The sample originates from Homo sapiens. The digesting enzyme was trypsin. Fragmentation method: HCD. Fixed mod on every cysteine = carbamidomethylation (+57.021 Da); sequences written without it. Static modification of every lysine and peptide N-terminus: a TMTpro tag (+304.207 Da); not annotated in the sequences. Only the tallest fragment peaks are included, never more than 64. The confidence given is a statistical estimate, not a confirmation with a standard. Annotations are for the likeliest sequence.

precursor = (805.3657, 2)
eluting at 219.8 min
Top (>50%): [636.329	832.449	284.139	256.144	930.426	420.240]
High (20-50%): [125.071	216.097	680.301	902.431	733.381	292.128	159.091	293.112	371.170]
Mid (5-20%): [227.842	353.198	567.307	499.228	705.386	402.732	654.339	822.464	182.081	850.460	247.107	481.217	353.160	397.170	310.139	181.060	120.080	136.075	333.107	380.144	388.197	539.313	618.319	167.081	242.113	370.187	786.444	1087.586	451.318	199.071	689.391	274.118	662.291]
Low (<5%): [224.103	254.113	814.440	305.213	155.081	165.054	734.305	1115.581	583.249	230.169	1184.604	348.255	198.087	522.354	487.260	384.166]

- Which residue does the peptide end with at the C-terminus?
  Tyrosine, written Y.

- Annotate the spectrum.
  182.081: y1 +Y, 310.139: y2 +Q, 397.170: y3 +S, 583.249: y4 +W, 680.301: y5 +P, 420.240: b1 +D, 567.307: b2 +F, 734.305: b3 +S[Phospho], 930.426: b5 +PV, 292.128: y2-H2O, 293.112: y2-NH3, 380.144: y3-NH3, 662.291: y5-H2O, 636.329: b3-H3PO4, 733.381: b4-H3PO4, 832.449: b5-H3PO4, 1115.581: b7-H3PO4, 539.313: a2, 902.431: a5, 198.087: int SQ-H2O, 216.097: int SQ, 256.144: int PW-CO, 274.118: int WS, 284.139: int PW, 353.160: int PWS-H2O, 371.170: int PWS, 499.228: int PWSQ, 120.080: imm F, 136.075: imm Y, 159.091: imm W, 305.213: tag ion

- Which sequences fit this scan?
  DFS[Phospho]PVPWSQY (confidence 0.99)

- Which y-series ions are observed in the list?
  y1, y2, y3, y4 and y5.

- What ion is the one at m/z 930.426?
  The peak at m/z 930.426 is b5: the first 5 residues (DFSPV), charge 1+.

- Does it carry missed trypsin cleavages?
  No site was missed.